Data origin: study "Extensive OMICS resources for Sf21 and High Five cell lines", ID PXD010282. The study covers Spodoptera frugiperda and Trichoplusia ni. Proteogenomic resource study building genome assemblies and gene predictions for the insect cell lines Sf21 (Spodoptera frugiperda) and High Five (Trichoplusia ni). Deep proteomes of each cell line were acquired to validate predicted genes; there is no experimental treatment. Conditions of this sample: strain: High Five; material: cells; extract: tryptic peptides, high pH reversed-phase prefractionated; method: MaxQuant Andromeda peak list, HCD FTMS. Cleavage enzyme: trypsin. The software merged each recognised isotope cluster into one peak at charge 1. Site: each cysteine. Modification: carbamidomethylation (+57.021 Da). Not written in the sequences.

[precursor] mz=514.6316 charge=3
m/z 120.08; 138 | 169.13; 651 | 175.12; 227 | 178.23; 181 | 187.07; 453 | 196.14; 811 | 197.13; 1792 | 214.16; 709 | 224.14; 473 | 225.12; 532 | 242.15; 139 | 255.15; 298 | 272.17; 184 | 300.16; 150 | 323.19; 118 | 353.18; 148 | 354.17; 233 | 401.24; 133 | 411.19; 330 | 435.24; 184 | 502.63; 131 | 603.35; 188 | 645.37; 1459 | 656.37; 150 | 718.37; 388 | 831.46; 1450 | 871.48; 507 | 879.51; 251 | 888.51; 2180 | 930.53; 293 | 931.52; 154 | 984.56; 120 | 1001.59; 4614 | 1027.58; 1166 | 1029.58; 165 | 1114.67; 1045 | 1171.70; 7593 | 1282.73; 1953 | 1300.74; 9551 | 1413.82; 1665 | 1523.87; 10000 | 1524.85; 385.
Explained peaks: y1 (175.12); y2 (272.17); y3 (435.24); y5 (645.37); y5++ (323.19); y6++ (401.24); y7 (888.51); y8 (1001.59); y9 (1114.67); y10 (1171.70); y11 (1300.74); y12 (1413.82); b2 (242.15); y2-NH3 (255.15); y7-NH3 (871.48); y8-NH3 (984.56); y11-H2O (1282.73); b2-H2O (224.14); b2-NH3 (225.12); b3-H2O (353.18); b3-NH3 (354.17); b4-NH3 (411.19); b8-H2O (879.51); a2 (214.16); internal-EG (187.07); internal-LEG (300.16)
Best match: QLEGLLSRPIYPR
How sure: 0.99
Modifications: none
Theoretical neutral mass: 1540.8726 Da
Precursor mass error: +0.3 ppm
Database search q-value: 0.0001
Protein match: ATP-dependent RNA helicase (LOC113494392, A0A7E5VJX9)
Protein positions: 869-881
Organism: Trichoplusia ni
Order not fixed by the main ion series: P9-I10